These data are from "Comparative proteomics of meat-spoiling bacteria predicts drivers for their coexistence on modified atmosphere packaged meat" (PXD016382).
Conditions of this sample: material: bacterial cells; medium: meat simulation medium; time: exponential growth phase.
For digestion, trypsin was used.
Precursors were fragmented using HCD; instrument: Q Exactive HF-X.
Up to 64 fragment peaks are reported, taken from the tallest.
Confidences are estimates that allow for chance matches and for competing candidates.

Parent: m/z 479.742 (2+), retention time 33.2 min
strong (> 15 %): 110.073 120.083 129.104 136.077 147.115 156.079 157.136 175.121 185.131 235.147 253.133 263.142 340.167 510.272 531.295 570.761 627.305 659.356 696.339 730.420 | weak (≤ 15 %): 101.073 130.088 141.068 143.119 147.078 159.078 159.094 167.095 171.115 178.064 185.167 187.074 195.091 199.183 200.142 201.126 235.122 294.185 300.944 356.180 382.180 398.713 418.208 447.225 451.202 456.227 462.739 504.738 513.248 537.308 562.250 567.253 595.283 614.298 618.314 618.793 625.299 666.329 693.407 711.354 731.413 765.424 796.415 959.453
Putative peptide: YVADGISPH
Estimated probability: 99%
PTMs: none | Calculated monoisotopic mass: 957.4556 Da | Explained intensity: 39% | Observed mass: 957.469 Da | Residues the ladder does not order: Y1-V2, G5-I6
Assigned peaks: 156.079 y1+ | 253.133 y2+ | 340.167 y3+ | 510.272 y5+ | 625.299 y6+ | 696.339 y7+ | 263.142 b2+ | 235.122 y2-H2O+ | 235.147 a2+ | 110.073 H immonium | 136.077 Y immonium